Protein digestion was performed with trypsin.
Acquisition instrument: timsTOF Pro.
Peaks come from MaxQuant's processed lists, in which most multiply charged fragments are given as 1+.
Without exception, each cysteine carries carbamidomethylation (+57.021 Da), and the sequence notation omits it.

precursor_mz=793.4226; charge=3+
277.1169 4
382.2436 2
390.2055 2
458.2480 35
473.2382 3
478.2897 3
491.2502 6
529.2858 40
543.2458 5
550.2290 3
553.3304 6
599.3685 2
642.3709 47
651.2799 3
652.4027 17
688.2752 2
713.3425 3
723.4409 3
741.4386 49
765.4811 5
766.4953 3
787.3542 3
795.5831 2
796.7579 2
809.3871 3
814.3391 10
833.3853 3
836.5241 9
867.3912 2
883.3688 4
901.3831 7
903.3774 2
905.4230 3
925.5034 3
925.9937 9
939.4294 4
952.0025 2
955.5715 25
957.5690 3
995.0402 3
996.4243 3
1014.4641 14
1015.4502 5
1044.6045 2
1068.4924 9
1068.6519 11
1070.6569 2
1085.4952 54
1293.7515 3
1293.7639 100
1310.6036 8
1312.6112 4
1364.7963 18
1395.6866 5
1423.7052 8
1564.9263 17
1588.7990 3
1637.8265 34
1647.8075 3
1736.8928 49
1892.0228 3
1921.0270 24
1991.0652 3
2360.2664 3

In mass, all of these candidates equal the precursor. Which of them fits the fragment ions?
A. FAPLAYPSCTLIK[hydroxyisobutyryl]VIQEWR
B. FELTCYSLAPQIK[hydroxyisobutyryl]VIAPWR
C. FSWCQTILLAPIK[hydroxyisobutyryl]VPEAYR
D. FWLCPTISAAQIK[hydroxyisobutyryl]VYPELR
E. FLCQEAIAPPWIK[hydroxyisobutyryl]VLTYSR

(B)
Matching the b and y ions to the spectrum gives 1 for A, 25 for B, 0 for C, 0 for D and 0 for E.

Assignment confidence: 0.90
Marked peaks: 277.1169 [b2], 390.2055 [b3], 458.2480 [y3], 473.2382 [b4-H2O], 478.2897 [y7++], 491.2502 [b4], 529.2858 [y4], 553.3304 [int. PQIK[hydroxyisobutyryl]], 642.3709 [y5], 651.2799 [b5], 652.4027 [int. PQIK[hydroxyisobutyryl]V], 741.4386 [y6], 765.4811 [int. PQIK[hydroxyisobutyryl]VI], 814.3391 [b6], 883.3688 [b7-H2O], 901.3831 [b7], 925.5034 [b15++], 952.0025 [b16-H2O++], 955.5715 [y7], 995.0402 [y16++], 1014.4641 [b8], 1068.6519 [y8], 1085.4952 [b9], 1293.7639 [y10], 1310.6036 [b11], 1364.7963 [y11], 1423.7052 [b12], 1564.9263 [y13], 1637.8265 [b13], 1736.8928 [b14], 1921.0270 [b16]